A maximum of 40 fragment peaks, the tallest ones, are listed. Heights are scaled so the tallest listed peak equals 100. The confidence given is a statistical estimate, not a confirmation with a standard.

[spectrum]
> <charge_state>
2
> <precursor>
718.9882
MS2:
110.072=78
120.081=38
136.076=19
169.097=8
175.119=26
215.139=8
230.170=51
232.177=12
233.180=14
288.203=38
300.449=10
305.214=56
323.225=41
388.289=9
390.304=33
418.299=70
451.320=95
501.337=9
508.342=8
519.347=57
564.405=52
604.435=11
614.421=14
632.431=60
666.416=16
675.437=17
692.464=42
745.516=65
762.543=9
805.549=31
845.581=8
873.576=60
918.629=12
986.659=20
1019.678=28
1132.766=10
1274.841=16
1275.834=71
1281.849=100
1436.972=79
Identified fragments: 451.320 [y(1)], 1436.972 [p], 418.299 [b(1)], 745.516 [b(4)], 632.431 [b(3)], 873.576 [b(5)], 519.347 [b(2)], 305.214 [intact tag], 564.405 [y(2)], 692.464 [y(3)], 390.304 [a(1)], 805.549 [y(4)], 1019.678 [y(6)], 986.659 [b(6)], 675.437 [y(3)-NH3], 614.421 [b(3)-H2O], 918.629 [y(5)], 604.435 [a(3)], 501.337 [b(2)-H2O], 215.139 [int TL], 845.581 [a(5)]
ID: [+304.2071]-LTLLQLK[+304.2071] (0.99)
Molecular formula: C55[13C]14H123N11[15N]4O16
Bond coverage: 6 of 6
Source protein: Putative phospholipase B-like 2 (PLBD2, Q8NHP8)
Protein positions: 184-190
Taxon: Homo sapiens
Order not shown by the fragments: none

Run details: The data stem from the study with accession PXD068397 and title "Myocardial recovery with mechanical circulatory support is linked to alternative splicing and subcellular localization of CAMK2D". Sample organism: Homo sapiens. Proteolytic enzyme: trypsin. Spectra were acquired on Q Exactive HF-X. The software merged each recognised isotope cluster into one peak at charge 1.